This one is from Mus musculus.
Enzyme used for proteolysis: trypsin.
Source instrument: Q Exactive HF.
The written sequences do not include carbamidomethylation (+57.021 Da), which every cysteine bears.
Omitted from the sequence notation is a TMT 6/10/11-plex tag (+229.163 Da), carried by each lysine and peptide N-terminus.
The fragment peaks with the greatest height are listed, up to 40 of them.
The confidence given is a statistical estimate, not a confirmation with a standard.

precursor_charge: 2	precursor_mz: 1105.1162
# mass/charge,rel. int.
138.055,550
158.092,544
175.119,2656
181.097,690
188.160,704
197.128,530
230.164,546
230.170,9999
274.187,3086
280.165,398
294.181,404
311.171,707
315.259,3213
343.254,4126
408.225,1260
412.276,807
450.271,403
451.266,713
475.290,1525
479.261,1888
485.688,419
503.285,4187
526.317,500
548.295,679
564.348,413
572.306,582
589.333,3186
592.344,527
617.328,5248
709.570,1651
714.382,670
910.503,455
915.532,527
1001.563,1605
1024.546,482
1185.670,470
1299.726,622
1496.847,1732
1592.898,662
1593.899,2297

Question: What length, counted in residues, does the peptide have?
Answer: 18 amino acid residues.

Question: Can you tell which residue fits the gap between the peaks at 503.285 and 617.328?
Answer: Taking the difference yields 114.043, in agreement with asparagine (N), residue mass 114.043.

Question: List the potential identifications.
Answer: LCNPPVNAISPTVITEVR [near certain, 99%]

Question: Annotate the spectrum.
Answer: y1-NH3 158.09 | y1 175.12 | int PV 197.13 | cleaved tag 230.17 | y2 274.19 | int PPV 294.18 | int PVN 311.17 | a1 315.26 | b1 343.25 | int NPPV 408.23 | a2 475.29 | int PPVNA 479.26 | b2 503.29 | a3 589.33 | int PPVNAI 592.34 | b3 617.33 | b4 714.38 | b6 910.50 | y9 1001.56 | b7 1024.55 | y12 1299.73

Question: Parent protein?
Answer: Peroxisomal bifunctional enzyme (Ehhadh, Q9DBM2), residues 16 to 33.